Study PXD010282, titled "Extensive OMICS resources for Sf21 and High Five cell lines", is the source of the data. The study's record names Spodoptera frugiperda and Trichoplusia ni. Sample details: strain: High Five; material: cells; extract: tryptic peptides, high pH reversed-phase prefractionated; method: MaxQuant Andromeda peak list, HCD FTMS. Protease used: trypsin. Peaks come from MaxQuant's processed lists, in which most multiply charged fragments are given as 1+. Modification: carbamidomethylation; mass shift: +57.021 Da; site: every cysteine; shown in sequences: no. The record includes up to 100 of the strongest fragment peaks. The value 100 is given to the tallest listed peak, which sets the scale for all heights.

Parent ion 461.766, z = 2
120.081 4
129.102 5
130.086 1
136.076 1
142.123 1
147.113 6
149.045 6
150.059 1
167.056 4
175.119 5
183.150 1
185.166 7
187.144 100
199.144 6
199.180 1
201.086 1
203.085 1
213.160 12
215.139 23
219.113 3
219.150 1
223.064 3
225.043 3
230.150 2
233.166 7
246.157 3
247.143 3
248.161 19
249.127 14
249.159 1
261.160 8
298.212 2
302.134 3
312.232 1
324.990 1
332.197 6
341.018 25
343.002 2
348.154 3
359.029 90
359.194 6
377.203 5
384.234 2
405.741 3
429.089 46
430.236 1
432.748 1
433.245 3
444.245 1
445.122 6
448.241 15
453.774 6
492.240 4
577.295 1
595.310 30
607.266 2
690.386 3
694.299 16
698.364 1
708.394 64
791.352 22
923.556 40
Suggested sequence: TIIFAETK
Reliability: near certain, 99%
Alternative assignments: -
Molecular formula: C43H71N9O13
Monoisotopic mass: 921.5171 Da
Intensity explained: 47%
Observed mass: 921.517 Da
Order not fixed by the main ion series: T1-I2
Labelled peaks: 187.144 a(2)+ | 708.394 y(6)+ | 595.310 y(5)+ | 215.139 b(2)+ | 248.161 y(2)+ | 448.241 y(4)+ | 261.160 IF internal | 233.166 IF-CO internal | 359.194 y(3)-H2O+ | 332.197 IFA internal | 147.113 y(1)+ | 377.203 y(3)+ | 129.102 y(1)-H2O+ | 120.081 immonium F | 348.154 FAE internal | 219.113 FA internal | 690.386 y(6)-H2O+ | 302.134 AET internal | 230.150 y(2)-H2O+ | 130.086 y(1)-NH3+ | 577.295 y(5)-H2O+ | 201.086 AE internal